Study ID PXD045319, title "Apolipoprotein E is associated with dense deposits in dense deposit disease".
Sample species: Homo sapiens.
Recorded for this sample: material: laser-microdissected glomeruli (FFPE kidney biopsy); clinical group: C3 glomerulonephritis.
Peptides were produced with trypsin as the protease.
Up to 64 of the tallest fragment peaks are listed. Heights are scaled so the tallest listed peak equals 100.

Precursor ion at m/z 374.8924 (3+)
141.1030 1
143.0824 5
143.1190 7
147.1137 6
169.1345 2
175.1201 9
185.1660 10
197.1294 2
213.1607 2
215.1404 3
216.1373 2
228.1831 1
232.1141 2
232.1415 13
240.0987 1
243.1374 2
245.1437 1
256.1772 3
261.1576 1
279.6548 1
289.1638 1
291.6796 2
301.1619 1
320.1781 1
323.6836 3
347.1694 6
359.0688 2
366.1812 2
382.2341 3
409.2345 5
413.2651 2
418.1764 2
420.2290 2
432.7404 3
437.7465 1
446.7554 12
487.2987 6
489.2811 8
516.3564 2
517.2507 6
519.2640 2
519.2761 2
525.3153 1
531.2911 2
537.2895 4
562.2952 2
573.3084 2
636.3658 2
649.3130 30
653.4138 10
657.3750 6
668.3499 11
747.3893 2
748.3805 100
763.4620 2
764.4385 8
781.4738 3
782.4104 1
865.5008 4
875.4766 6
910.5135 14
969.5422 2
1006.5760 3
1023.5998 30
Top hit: VLEQHK[+14.0157]LNK
Reliability: 85%
Calculated monoisotopic mass: 1121.6557 Da; Mass error: -0.3 ppm; Source protein: Moesin (MSN, P26038); Residues: 157-165; Stretches of unproven order: K6-L7
Peak labels: 147.11 -> y1 +K; 261.16 -> y2 +N; 516.36 -> y4 +K[+14.0157]L; 653.41 -> y5 +H; 781.47 -> y6 +Q; 910.51 -> y7 +E; 1023.60 -> y8 +L; 213.16 -> b2 +VL; 446.76 -> y7-18^2; 1006.58 -> y8-17; 185.17 -> a2